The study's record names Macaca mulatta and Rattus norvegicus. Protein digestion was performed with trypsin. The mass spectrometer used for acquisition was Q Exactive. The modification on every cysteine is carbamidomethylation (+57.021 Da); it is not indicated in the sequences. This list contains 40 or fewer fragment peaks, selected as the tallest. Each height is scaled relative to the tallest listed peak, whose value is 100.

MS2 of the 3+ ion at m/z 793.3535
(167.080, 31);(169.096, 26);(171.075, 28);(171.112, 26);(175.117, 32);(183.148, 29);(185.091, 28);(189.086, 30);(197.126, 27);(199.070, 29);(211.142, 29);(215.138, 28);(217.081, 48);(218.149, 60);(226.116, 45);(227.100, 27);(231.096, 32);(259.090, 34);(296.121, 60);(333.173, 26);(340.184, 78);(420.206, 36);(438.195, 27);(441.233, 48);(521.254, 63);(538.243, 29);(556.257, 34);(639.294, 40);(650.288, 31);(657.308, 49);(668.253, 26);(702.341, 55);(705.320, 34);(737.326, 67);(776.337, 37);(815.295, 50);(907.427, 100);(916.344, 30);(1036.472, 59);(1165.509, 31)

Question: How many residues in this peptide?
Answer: Peptide length = 23 residues.

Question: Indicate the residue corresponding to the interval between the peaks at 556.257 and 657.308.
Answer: Gap: 101.051 | Match: threonine (T) | Residue mass: 101.048

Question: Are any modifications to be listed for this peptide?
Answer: Yes, specifically deamidation on Q5.

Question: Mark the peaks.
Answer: internal-SP-H2O = 167.080, internal-PA = 169.096, internal-LG = 171.112, internal-PL-CO = 183.148, internal-SP = 185.091, a2 = 189.086, b2-H2O = 199.070, internal-PL = 211.142, b2 = 217.081, y2 = 218.149, internal-Q[Deamidated]T = 231.096, internal-EE = 259.090, b3-H2O = 296.121, y3 = 333.173, internal-PLQ[Deamidated] = 340.184, y4 = 420.206, internal-PLQ[Deamidated]T = 441.233, y5 = 521.254, b5-H2O = 538.243, b5 = 556.257, b6-H2O = 639.294, y6 = 650.288, b6 = 657.308, y7 = 737.326, y8-H2O = 776.337, y9 = 907.427, y10 = 1036.472, y11 = 1165.509

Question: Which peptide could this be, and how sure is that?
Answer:
1. ESPLQ[Deamidated]TPAEDGSEELGSETSDAK (95%)

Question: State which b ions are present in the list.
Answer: b2, b5 and b6.

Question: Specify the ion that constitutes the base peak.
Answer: The m/z 907.427 peak is y9, meaning the last 9 residues (LGSETSDAK), charge 1+.

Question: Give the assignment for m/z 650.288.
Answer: At m/z 650.288: y6, corresponding to the last 6 residues (ETSDAK), charge 1+.

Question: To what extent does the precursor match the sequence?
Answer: From the calculated m/z, 793.3504, an error of +4.0 ppm follows.